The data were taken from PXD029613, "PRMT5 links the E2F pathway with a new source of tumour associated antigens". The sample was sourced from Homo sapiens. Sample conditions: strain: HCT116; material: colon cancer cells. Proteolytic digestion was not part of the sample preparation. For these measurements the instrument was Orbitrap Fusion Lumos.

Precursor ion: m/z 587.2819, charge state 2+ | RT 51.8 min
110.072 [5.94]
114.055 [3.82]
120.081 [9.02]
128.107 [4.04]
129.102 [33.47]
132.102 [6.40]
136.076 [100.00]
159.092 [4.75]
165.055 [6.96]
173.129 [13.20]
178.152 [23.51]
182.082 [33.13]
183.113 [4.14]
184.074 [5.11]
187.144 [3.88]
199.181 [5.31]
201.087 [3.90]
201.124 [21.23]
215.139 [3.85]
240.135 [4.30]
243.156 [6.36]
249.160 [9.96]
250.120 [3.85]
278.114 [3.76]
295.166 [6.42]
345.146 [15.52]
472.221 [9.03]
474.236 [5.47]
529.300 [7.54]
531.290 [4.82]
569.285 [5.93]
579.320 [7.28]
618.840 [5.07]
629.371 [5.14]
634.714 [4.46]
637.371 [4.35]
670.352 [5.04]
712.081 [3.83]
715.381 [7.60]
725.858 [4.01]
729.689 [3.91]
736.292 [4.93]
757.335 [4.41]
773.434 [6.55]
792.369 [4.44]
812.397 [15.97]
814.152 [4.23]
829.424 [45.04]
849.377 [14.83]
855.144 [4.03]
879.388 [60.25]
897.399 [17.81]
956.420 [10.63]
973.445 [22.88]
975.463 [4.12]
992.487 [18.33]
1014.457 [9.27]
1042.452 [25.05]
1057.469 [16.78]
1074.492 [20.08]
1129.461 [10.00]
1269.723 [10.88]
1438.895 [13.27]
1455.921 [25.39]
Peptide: VTEKAWNYY - very high
Calculated monoisotopic mass: 1172.5502 Da; Bond coverage: 6 of 8; Source protein: Cytoplasmic phosphatidylinositol transfer protein 1 (PITPNC1, Q9UKF7); Position in protein: 82-90; Species: Homo sapiens; Stretches of unproven order: E3-A5
Peak assignments:
136.076,Imm-Y
159.092,Imm-W
173.129,a2
182.082,y1
183.113,b2-H2O
201.124,b2
250.120,internal NY-CO
278.114,internal NY
345.146,y2
529.300,b5
715.381,b6
812.397,b7-NH3
829.424,b7
956.420,y7-NH3
973.445,y7
975.463,b8-NH3
992.487,b8
1057.469,y8-NH3
1074.492,y8